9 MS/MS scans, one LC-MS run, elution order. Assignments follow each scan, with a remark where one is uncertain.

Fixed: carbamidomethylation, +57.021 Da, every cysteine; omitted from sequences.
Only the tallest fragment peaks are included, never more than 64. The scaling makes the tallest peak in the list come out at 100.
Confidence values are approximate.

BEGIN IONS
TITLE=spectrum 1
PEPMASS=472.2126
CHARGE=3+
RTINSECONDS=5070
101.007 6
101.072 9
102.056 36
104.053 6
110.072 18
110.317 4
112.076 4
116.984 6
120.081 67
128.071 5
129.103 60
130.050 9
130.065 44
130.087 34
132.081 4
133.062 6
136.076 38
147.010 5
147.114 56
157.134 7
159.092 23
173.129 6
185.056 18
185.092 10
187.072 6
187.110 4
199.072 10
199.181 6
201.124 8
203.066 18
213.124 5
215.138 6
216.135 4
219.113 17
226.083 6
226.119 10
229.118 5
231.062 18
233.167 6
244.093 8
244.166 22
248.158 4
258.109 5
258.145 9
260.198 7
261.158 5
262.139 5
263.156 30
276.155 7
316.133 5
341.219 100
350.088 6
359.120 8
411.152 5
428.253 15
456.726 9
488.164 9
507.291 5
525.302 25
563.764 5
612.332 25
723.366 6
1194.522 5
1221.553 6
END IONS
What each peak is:
mz,ion
147.114,y1
244.166,y2
341.219,y3
428.253,y4
525.302,y5
263.156,y5^2+
612.332,y6
231.062,b2
359.120,b3
488.164,b4
129.103,y1-H2O
130.087,y1-NH3
507.291,y5-H2O
723.366,y7-H2O
203.066,a2
185.092,internal SP
244.093,internal DQ
258.109,internal QE
316.133,internal EW
101.072,imm Q
102.056,imm E
159.092,imm W
Proposed sequence: DDQEWESPSPPK
Match probability: 0.99
Other candidates: n/a
Theoretical neutral mass: 1413.6048 Da | Explained intensity: 56% | Organism: Homo sapiens | Observed mass: 1413.616 Da | Order not shown by the fragments: W5-E6

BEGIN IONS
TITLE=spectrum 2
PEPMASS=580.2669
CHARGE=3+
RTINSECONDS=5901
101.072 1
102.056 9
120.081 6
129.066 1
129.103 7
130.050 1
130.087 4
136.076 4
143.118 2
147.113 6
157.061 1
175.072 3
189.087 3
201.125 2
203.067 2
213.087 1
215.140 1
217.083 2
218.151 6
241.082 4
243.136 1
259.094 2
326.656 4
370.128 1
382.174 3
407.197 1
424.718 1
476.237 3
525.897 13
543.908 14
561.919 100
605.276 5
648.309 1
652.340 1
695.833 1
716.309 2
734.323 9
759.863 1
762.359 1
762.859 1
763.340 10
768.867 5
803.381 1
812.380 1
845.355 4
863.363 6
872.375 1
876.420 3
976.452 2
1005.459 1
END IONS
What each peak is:
mz,ion
147.113,y1
218.151,y2
476.237,y4
605.276,y5
734.323,y6
863.363,y7
976.452,y8
768.867,y12^2+
812.380,y13^2+
203.067,b2
763.340,b6
382.174,b6^2+
876.420,b7
1005.459,b8
129.103,y1-H2O
130.087,y1-NH3
201.125,y2-NH3
716.309,y6-H2O
845.355,y7-H2O
759.863,y12-H2O^2+
803.381,y13-H2O^2+
175.072,a2
101.072,imm Q
102.056,imm E
120.081,imm F
Proposed sequence: N[+0.9840]SFREQLEEEEEAK
Match probability: 0.99
Other candidates: n/a
Theoretical neutral mass: 1737.7693 Da | Explained intensity: 39% | Organism: Homo sapiens | Observed mass: 1737.779 Da | Order not shown by the fragments: F3-Q6

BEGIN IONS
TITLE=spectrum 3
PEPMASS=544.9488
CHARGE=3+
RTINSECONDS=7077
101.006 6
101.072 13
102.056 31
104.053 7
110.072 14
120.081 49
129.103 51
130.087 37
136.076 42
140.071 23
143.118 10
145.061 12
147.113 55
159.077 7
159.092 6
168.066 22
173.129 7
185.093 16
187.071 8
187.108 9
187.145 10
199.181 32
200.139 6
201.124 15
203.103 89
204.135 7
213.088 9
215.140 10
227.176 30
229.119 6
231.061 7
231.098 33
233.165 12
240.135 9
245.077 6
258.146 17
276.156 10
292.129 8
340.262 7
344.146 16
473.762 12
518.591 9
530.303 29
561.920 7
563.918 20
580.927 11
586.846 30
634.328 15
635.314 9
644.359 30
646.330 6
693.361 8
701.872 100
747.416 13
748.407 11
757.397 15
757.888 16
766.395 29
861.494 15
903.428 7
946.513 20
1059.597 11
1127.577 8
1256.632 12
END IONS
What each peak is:
mz,ion
147.113,y1
276.156,y2
946.513,y7
473.762,y7^2+
1059.597,y8
530.303,y8^2+
586.846,y9^2+
644.359,y10^2+
701.872,y11^2+
766.395,y12^2+
231.098,b2
129.103,y1-H2O
130.087,y1-NH3
258.146,y2-H2O
693.361,y11-NH3^2+
213.088,b2-H2O
203.103,a2
199.181,internal II-CO
201.124,internal DI-CO
227.176,internal II
229.119,internal DI
231.061,internal DD
245.077,internal ED
344.146,internal DDI
101.072,imm Q
102.056,imm E
159.092,imm W
Proposed sequence: TEDDIIWRSQLEK
Match probability: 0.99
Other candidates: n/a
Theoretical neutral mass: 1631.8155 Da | Explained intensity: 61% | Organism: Homo sapiens | Observed mass: 1631.825 Da | Order not shown by the fragments: W7-L11

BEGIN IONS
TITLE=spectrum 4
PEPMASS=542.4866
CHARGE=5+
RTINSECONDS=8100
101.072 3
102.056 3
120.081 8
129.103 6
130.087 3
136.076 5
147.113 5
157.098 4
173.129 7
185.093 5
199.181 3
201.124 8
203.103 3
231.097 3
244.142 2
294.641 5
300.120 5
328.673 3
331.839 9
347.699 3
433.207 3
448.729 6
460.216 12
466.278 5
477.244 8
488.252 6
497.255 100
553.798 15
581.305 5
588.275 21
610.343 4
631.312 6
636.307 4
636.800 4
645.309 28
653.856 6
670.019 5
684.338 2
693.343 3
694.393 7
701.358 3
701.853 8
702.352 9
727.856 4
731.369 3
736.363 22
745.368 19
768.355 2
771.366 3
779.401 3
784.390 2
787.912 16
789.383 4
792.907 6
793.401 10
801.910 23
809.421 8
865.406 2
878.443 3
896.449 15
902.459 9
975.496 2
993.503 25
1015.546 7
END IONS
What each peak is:
mz,ion
147.113,y1
466.278,y3
581.305,y4
694.393,y5
347.699,y5^2+
809.421,y6
896.449,y7
448.729,y7^2+
993.503,y8
497.255,y8^2+
331.839,y8^3+
553.798,y9^2+
610.343,y10^2+
653.856,y11^2+
670.019,y17^3+
244.142,b2
460.216,b4
588.275,b5
294.641,b5^2+
701.358,b6
645.309,b11^2+
701.853,b12^2+
745.368,b13^2+
801.910,b14^2+
129.103,y1-H2O
130.087,y1-NH3
878.443,y7-H2O
975.496,y8-H2O
488.252,y8-H2O^2+
684.338,b6-NH3
784.390,b7-H2O
636.307,b11-H2O^2+
636.800,b11-NH3^2+
693.343,b12-NH3^2+
736.363,b13-H2O^2+
792.907,b14-H2O^2+
157.098,internal PS-CO
173.129,internal IS-CO
185.093,internal PS
201.124,internal IS
300.120,internal PSD
101.072,imm Q
102.056,imm E
136.076,imm Y
702.352,b12^2+ 13C
793.401,b14-H2O^2+ 13C
Proposed sequence: SRSEQLTDRSEISLLPSDIDRYK
Match probability: 0.99
Other candidates: n/a
Theoretical neutral mass: 2707.3777 Da | Explained intensity: 83% | Organism: Homo sapiens | Observed mass: 2707.397 Da | Order not shown by the fragments: S1-R2, S3-E4, T7-E11, R21-Y22

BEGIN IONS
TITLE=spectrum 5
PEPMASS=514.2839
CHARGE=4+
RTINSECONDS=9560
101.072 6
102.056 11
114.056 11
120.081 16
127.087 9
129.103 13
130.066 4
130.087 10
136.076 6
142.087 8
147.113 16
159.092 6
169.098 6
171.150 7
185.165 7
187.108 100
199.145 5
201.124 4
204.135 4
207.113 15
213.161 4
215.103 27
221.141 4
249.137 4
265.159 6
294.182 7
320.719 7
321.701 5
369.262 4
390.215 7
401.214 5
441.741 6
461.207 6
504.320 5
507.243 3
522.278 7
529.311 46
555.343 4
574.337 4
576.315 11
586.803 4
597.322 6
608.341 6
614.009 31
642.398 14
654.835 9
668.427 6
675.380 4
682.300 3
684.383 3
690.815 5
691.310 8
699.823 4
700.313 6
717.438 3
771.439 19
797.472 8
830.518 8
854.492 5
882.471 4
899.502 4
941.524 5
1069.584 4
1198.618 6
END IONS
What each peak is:
mz,ion
147.113,y1
529.311,y4
265.159,y4^2+
642.398,y5
321.701,y5^2+
771.439,y6
899.502,y7
522.278,y9^2+
586.803,y10^2+
576.315,y14^3+
614.009,y15^3+
215.103,b2
129.103,y1-H2O
130.087,y1-NH3
130.066,y2-NH3^2+
882.471,y7-NH3
441.741,y7-NH3^2+
187.108,a2
185.165,internal VL-CO
213.161,internal VL
369.262,internal LVR
555.343,internal LVRW
101.072,imm Q
102.056,imm E
159.092,imm W
Proposed sequence: DVLVRWLQ[+0.9840]GSQELPREK
Match probability: 0.98
Other candidates: n/a
Theoretical neutral mass: 2053.0956 Da | Explained intensity: 60% | Observed mass: 2053.106 Da | Order not shown by the fragments: D1-V2, V4-L7, G9-S10, P14-E16

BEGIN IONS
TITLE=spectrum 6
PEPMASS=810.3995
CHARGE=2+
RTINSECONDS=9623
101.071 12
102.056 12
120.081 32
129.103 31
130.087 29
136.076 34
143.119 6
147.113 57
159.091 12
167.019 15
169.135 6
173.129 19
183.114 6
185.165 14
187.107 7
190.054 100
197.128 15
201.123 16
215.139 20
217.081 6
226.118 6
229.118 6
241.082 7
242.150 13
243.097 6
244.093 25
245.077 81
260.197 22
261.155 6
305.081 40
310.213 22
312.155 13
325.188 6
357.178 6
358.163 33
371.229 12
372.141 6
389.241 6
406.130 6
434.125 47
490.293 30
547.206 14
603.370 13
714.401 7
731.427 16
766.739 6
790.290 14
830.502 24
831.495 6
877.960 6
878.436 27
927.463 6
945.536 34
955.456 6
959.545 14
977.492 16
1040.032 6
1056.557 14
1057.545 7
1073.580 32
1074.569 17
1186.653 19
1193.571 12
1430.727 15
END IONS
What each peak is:
mz,ion
147.113,y1
260.197,y2
389.241,y3
490.293,y4
603.370,y5
731.427,y6
830.502,y7
945.536,y8
1073.580,y9
1186.653,y10
1430.727,y12
190.054,b1
305.081,b2
434.125,b3
547.206,b4
790.290,b6
129.103,y1-H2O
130.087,y1-NH3
371.229,y3-H2O
714.401,y6-NH3
1056.557,y9-NH3
241.082,b2-CH4SO
406.130,a3
197.128,internal LT-H2O
215.139,internal LT
217.081,internal DE-CO
242.150,internal LQ
244.093,internal QD
245.077,internal DE
357.178,internal LQD
358.163,internal DEL
101.071,imm Q
102.056,imm E
Proposed sequence: [+42.0106]-M[+15.9949]DELQDVQLTEIK
Match probability: 0.99
Other candidates: n/a
Theoretical neutral mass: 1618.7760 Da | Explained intensity: 69% | Organism: Homo sapiens | Observed mass: 1618.784 Da | Order not shown by the fragments: none

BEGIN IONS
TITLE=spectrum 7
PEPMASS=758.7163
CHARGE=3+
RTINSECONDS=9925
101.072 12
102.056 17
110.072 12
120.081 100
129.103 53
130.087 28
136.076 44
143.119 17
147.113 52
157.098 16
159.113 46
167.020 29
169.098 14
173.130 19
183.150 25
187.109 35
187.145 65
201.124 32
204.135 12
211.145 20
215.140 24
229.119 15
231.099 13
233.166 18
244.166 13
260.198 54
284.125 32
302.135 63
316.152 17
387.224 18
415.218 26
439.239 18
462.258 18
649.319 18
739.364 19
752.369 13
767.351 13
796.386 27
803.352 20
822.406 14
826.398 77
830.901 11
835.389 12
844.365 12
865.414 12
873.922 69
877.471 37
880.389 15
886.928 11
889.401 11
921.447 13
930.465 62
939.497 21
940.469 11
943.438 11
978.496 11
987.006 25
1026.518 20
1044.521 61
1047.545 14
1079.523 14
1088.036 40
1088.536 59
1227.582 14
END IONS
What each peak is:
mz,ion
147.113,y1
260.198,y2
462.258,y4
739.364,y6
826.398,y7
1026.518,y9
1227.582,y12
873.922,y16^2+
930.465,y17^2+
987.006,y18^2+
1044.521,y19^2+
1088.036,y20^2+
187.109,b2
302.135,b3
415.218,b4
1047.545,b9
129.103,y1-H2O
130.087,y1-NH3
865.414,y16-NH3^2+
978.496,y18-NH3^2+
1079.523,y20-NH3^2+
169.098,b2-H2O
284.125,b3-H2O
159.113,a2
387.224,a4
173.130,internal IS-CO
201.124,internal IS
229.119,internal DL
316.152,internal SDL
102.056,imm E
120.081,imm F
136.076,imm Y
1088.536,y20^2+ 13C
Proposed sequence: VSDLISRFEGGSSLSNYSDLK
Match probability: 0.99
Other candidates: n/a
Theoretical neutral mass: 2273.1176 Da | Explained intensity: 68% | Organism: Homo sapiens | Observed mass: 2273.127 Da | Order not shown by the fragments: S6-E9, G10-S12, S13-L14, N16-Y17, S18-D19

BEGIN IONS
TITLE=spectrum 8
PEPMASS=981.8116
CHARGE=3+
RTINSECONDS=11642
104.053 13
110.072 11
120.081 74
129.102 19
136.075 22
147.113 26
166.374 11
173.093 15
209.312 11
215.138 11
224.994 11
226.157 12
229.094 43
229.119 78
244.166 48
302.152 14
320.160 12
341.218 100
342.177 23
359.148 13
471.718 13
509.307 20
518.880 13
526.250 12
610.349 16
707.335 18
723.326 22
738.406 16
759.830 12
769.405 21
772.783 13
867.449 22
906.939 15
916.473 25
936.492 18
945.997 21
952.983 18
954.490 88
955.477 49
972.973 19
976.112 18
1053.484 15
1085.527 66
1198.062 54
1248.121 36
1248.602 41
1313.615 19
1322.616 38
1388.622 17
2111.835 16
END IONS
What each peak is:
mz,ion
147.113,y1
244.166,y2
341.218,y3
509.307,y5
610.349,y6
738.406,y7
867.449,y8
954.490,y9
1085.527,y10
1322.616,y23^2+
229.119,b2
129.102,y1-H2O
936.492,y9-H2O
1053.484,y19-NH3^2+
1313.615,y23-H2O^2+
976.112,precursor-NH3^3+
104.053,imm M
110.072,imm H
120.081,imm F
136.075,imm Y
Proposed sequence: LDAPYNFNHPFSIN[+0.9840]NLMSEQTPAPPK
Match probability: 0.25
Other candidates: LDAPYNFN[+0.9840]HPFSINNLMSEQTPAPPK (0.20); LDAPYN[+0.9840]FNHPFSINNLMSEQTPAPPK (0.20); LDAPYNFNHPFSINN[+0.9840]LMSEQTPAPPK (0.15)
Organism: Homo sapiens | Observed mass: 2942.413 Da

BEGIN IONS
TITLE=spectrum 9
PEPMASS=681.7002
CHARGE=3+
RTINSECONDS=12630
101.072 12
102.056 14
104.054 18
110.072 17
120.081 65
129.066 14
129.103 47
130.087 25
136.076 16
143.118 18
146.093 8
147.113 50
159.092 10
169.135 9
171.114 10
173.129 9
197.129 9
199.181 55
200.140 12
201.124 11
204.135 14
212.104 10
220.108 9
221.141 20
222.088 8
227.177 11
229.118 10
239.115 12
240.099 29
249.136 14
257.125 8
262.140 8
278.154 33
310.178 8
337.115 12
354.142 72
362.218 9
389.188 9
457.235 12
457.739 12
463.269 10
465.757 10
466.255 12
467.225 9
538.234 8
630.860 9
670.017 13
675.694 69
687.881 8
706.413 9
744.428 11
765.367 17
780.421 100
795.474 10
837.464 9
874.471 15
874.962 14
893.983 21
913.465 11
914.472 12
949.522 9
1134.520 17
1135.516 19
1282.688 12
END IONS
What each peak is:
mz,ion
147.113,y1
278.154,y2
538.234,y4
765.367,y6
780.421,y13^2+
893.983,y15^2+
257.125,b2
129.103,y1-H2O
130.087,y1-NH3
389.188,y3-H2O
239.115,b2-H2O
240.099,b2-NH3
354.142,b3-NH3
467.225,b4-NH3
630.860,b11-H2O^2+
687.881,b12-H2O^2+
744.428,b13-H2O^2+
874.471,b15-H2O^2+
874.962,b15-NH3^2+
101.072,a1
675.694,precursor-H2O^3+
169.135,internal PV-CO
173.129,internal VT-CO
197.129,internal PV
199.181,internal IL-CO
201.124,internal VT
227.177,internal IL
229.118,internal LD
102.056,imm E
104.054,imm M
Proposed sequence: QQNLPVTRILDNLMEMK
Match probability: 0.90
Other candidates: n/a
Theoretical neutral mass: 2042.0653 Da | Explained intensity: 61% | Organism: Homo sapiens | Observed mass: 2042.079 Da | Order not shown by the fragments: N3-L4, P5-D11, N12-L13, M14-E15

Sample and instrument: Taxon: Homo sapiens. Conditions of this sample: material: colorectal tissue, microdissected cells (FFPE); clinical group: normal mucosa. Protein cleavage by trypsin. The technique used to fragment the peptides was HCD.